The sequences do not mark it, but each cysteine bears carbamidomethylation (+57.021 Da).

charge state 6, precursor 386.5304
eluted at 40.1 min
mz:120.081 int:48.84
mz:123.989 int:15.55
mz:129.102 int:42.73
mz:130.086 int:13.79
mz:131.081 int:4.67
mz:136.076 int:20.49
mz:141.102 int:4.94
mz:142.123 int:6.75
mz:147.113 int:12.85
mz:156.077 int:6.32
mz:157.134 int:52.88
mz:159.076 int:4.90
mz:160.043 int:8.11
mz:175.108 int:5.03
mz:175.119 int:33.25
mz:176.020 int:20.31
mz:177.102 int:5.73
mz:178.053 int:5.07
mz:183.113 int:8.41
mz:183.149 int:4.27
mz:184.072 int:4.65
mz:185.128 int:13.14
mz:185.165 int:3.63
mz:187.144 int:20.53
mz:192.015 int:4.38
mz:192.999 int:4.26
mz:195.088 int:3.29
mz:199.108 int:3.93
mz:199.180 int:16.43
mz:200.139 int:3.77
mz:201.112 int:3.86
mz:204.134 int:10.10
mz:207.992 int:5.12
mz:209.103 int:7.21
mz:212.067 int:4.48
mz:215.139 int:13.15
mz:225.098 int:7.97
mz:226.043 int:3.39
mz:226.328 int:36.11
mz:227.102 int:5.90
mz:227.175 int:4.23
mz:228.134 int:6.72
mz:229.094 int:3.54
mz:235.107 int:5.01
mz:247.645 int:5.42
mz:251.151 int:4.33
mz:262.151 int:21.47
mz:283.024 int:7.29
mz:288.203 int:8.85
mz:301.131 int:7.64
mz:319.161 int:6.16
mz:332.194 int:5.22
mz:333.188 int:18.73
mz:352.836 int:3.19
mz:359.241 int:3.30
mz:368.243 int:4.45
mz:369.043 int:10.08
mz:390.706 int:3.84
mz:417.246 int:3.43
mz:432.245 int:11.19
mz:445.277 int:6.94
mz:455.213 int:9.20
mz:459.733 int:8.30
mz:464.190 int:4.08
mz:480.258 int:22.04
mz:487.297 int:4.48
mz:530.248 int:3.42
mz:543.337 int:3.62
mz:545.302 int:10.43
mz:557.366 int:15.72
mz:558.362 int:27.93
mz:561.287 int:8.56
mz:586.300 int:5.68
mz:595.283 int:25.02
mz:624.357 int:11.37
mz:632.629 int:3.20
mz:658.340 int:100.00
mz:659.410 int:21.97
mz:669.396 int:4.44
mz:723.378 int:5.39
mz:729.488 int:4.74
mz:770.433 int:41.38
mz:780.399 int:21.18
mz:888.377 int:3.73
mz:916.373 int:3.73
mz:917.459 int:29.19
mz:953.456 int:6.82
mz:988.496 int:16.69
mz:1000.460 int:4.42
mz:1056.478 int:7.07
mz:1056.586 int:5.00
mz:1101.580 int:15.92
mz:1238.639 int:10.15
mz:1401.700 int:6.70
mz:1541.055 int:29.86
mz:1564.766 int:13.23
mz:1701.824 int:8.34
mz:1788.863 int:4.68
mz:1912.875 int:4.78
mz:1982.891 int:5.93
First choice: ALLNNSHYYHLAHGKDFASR (very high)
Elemental formula: C104H152N32O29
Monoisotopic mass: 2313.1403 Da
Matched intensity: 34%
Protein match: Dihydrolipoyl dehydrogenase, mitochondrial (Dld, Q6P6R2)
Location: 90-109
Species: Rattus norvegicus
Observed mass: 2313.139 Da
Interpreted peaks: [(120.081, "imm. F"), (136.076, "imm. Y"), (157.134, "a2"), (175.119, "y1"), (185.128, "b2"), (262.151, "y2"), (333.188, "y3"), (390.706, "y7 2+"), (464.190, "internal HYY"), (480.258, "y4"), (530.248, "b9-NH3 2+"), (595.283, "y5"), (723.378, "y6"), (780.399, "y7"), (917.459, "y8"), (988.496, "y9"), (1000.460, "y17-NH3 2+"), (1101.580, "y10"), (1238.639, "y11"), (1401.700, "y12"), (1564.766, "y13"), (1701.824, "y14"), (1788.863, "y15")]

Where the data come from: Source species: Rattus norvegicus. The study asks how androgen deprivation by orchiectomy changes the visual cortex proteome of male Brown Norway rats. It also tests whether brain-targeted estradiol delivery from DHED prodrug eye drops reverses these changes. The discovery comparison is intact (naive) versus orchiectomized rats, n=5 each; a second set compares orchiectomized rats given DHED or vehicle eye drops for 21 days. Conditions of this sample: strain: Brown Norway; material: visual cortex. The proteins underwent trypsin digestion. Mass spectrometer used: Orbitrap Exploris 480.